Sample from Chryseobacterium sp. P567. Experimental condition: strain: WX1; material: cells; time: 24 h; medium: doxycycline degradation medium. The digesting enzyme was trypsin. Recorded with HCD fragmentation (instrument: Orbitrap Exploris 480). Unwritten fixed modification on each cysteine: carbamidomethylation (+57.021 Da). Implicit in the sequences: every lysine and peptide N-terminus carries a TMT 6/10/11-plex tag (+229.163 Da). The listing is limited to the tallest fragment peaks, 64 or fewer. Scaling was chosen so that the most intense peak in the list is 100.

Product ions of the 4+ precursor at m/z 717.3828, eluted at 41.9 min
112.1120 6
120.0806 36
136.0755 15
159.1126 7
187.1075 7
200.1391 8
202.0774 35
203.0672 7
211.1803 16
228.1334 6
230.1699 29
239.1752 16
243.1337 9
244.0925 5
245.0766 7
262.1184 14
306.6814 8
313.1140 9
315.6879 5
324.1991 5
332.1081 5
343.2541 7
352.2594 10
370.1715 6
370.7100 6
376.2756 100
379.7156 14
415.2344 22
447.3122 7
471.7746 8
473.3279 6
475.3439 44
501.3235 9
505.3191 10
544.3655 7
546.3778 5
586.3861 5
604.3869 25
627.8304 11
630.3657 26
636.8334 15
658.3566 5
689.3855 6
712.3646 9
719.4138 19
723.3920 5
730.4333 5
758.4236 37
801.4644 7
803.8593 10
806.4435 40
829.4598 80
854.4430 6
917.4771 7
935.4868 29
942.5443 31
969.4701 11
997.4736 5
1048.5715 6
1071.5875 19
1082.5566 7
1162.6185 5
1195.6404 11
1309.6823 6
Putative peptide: IGTEQAIENSVSVFNIESDEVK
Match confidence: 99%
Could also be: none
Measured neutral mass: 2865.502 Da | Order not fixed by the main ion series: G2-T3, N9-V13
Fragment matches: 376.28 is y1, 475.34 is y2, 604.39 is y3, 719.41 is y4, 806.44 is y5, 935.49 is y6, 1048.57 is y7, 1162.62 is y8, 1309.68 is y9, 343.25 is b1, 501.32 is b3, 630.37 is b4, 758.42 is b5, 829.46 is b6, 942.54 is b7, 1071.59 is b8, 917.48 is y6-H2O, 473.33 is a3, 730.43 is a5, 801.46 is a6, 159.11 is int SV-CO, 187.11 is int SV, 200.14 is int NI-CO, 203.07 is int SD, 228.13 is int NI, 243.13 is int IE, 244.09 is int EN, 245.08 is int DE, 262.12 is int FN, 332.11 is int ESD, 120.08 is immonium F, 230.17 is whole tag